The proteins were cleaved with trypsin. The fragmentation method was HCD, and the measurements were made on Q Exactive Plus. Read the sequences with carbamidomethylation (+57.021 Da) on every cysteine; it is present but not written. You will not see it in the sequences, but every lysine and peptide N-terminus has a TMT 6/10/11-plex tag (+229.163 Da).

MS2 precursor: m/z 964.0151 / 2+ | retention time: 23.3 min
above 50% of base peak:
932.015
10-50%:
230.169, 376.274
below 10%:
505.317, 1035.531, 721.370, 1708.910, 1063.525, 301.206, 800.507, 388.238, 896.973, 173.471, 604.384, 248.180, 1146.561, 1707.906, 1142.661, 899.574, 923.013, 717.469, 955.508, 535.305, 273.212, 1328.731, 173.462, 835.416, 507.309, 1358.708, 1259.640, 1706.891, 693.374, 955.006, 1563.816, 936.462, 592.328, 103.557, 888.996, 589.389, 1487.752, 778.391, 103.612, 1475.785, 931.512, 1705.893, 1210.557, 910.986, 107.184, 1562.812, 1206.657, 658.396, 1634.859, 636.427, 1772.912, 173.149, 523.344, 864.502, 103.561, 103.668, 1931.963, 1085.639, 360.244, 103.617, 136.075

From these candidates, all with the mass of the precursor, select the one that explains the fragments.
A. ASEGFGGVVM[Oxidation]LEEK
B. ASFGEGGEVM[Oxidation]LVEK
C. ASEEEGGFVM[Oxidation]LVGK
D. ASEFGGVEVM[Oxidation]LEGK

Select B (ASFGEGGEVM[Oxidation]LVEK). b and y ion matches: 8 for A, 15 for B, 3 for C and 6 for D.

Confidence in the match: confident
Ions assigned: 230.169 = whole tag | 273.212 = a1 | 301.206 = b1 | 360.244 = a2 | 376.274 = y1 | 388.238 = b2 | 505.317 = y2 | 507.309 = a3 | 535.305 = b3 | 592.328 = b4 | 604.384 = y3 | 693.374 = a5 | 717.469 = y4 | 721.370 = b5 | 778.391 = b6 | 800.507 = y5-CH4SO | 835.416 = b7 | 864.502 = y5 | 899.574 = y6-CH4SO | 932.015 = precursor-CH4SO^2+ | 955.006 = precursor-H2O^2+ | 955.508 = precursor-NH3^2+ | 1035.531 = a9 | 1063.525 = b9 | 1085.639 = y8-CH4SO | 1142.661 = y9-CH4SO | 1146.561 = b10-CH4SO | 1206.657 = y9 | 1210.557 = b10 | 1259.640 = b11-CH4SO | 1328.731 = y11-CH4SO | 1358.708 = b12-CH4SO | 1475.785 = y12-CH4SO | 1487.752 = b13-CH4SO | 1562.812 = y13-CH4SO | 1563.816 = y13-CH4SO 13C